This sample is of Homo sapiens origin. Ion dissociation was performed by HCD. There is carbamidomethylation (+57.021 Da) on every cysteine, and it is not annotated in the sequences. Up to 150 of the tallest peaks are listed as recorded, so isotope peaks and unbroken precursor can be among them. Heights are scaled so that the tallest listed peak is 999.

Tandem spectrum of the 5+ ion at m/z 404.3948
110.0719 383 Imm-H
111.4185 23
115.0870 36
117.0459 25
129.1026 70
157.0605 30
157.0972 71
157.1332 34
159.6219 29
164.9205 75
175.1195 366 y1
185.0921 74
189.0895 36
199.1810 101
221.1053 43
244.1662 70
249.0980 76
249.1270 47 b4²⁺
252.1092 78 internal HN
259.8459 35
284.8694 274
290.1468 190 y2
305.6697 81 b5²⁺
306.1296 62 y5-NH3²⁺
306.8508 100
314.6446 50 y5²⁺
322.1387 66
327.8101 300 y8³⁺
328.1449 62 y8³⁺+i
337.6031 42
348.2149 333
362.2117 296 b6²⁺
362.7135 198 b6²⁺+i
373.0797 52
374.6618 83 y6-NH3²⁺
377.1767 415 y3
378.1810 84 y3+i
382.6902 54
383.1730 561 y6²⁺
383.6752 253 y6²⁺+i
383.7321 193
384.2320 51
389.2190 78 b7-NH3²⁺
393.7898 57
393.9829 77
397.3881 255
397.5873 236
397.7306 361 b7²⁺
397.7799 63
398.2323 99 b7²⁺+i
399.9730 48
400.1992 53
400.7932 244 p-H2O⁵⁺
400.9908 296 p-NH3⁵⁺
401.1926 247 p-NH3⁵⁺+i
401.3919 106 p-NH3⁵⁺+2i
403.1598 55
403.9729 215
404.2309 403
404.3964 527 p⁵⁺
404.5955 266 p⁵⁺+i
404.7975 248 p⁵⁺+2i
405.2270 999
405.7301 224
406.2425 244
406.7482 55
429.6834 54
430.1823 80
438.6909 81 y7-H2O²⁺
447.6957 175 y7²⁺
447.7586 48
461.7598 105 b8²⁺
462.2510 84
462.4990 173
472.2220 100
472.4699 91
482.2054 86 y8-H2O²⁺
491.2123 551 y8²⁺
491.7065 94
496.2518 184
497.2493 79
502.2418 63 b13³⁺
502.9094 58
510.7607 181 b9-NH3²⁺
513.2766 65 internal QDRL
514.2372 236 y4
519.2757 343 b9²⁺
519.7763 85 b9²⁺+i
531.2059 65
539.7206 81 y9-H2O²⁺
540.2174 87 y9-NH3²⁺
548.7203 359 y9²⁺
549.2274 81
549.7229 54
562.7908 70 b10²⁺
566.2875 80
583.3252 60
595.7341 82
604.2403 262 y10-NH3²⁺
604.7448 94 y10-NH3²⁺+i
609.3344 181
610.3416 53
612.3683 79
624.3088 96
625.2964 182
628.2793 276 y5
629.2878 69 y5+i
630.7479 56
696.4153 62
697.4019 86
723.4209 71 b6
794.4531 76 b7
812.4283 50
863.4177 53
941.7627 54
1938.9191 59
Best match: PQDRLLAQDSEHNHSDR
Reliability: very strong, 99%
Close rivals: none
Calculated monoisotopic mass: 2016.9362 Da
Precursor error: +0.7 ppm
Cleavages seen: 13 of 16
Protein match: Voltage-dependent L-type calcium channel subunit beta-3 (CACNB3, P54284)
Organism: Homo sapiens
Neutral mass: 2016.938 Da
Stretches of unproven order: P1-R4